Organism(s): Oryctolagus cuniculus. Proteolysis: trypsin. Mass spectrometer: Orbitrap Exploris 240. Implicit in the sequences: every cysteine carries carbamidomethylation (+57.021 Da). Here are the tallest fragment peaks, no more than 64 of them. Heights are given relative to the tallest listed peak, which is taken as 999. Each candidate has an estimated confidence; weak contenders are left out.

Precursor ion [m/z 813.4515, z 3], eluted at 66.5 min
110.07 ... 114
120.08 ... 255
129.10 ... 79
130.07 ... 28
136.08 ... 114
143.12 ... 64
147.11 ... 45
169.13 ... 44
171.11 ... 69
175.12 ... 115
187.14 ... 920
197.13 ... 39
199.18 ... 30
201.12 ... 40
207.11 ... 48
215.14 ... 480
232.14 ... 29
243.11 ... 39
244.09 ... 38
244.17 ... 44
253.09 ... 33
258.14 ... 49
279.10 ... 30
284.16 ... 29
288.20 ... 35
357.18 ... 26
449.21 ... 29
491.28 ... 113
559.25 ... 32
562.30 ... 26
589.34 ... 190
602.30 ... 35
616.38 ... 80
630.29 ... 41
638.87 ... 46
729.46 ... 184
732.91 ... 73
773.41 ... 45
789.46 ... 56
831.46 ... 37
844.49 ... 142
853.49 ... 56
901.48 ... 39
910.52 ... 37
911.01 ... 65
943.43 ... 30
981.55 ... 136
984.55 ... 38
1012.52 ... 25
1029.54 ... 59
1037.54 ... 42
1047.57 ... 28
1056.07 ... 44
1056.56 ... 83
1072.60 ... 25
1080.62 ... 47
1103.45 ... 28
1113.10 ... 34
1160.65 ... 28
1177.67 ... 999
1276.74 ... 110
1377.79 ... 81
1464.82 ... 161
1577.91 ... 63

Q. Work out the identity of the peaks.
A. 175.12 = y1+, 288.20 = y2+, 616.38 = y6+, 729.46 = y7+, 844.49 = y8+, 981.55 = y9+, 491.28 = y9++, 1080.62 = y10+, 1177.67 = y11+, 589.34 = y11++, 1276.74 = y12+, 638.87 = y12++, 1377.79 = y13+, 1464.82 = y14+, 732.91 = y14++, 1577.91 = y15+, 789.46 = y15++, 853.49 = y17++, 910.52 = y18++, 1056.07 = y21++, 215.14 = b2+, 1160.65 = y11-NH3+, 1047.57 = y21-NH3++, 197.13 = b2-H2O+, 187.14 = a2+, 143.12 = int. IG-CO, 171.11 = int. IG, 201.12 = int. LS, 243.11 = int. NGA, 253.09 = int. HD, 258.14 = int. IGS, 357.18 = int. DLGA, 449.21 = int. PVHD, 562.30 = int. PVHDL, 110.07 = immonium H, 120.08 = immonium F

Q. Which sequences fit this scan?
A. TIIGSFNGALSTVPVHDLGATVIR (confidence 0.99)

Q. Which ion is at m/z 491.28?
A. That peak, m/z 491.28, is y9++: the last 9 residues (HDLGATVIR), charge 2+.

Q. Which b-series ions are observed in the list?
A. b2.